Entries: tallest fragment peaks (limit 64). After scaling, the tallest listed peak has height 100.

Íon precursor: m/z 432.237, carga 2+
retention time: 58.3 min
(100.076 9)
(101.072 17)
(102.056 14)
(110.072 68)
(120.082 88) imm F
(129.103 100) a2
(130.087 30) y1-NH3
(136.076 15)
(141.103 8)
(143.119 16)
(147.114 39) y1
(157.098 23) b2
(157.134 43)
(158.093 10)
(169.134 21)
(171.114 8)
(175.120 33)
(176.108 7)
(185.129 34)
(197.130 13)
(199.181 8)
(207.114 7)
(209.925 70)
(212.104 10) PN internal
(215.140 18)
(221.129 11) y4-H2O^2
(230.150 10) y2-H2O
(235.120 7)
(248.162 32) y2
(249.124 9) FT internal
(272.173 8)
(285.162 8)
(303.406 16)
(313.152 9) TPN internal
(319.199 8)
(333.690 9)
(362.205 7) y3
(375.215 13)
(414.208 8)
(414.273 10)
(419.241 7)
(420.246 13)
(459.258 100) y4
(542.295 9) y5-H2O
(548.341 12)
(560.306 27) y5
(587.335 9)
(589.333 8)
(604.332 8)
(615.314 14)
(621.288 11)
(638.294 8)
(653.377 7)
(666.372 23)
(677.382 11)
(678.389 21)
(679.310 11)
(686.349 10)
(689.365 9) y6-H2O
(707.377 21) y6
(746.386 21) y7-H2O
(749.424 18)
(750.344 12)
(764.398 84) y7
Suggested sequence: VGFTPNTK
ID confidence: 99%
Mods: none
Formula: C39H62N10O12
Share of listed intensity explained: 47%
Bond coverage: 7 of 7
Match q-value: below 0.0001
From protein: Ubiquinol-cytochrome c reductase complex assembly factor 1 (Uqcc1, Q9VRZ7)
Protein positions: 74-81
Taxon: Drosophila melanogaster
Neutral mass: 862.459 Da
Order not fixed by the main ion series: none

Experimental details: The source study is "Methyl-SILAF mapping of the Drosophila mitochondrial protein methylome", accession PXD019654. The sample comes from Drosophila melanogaster. Protease used: trypsin. The data were collected using HCD fragmentation.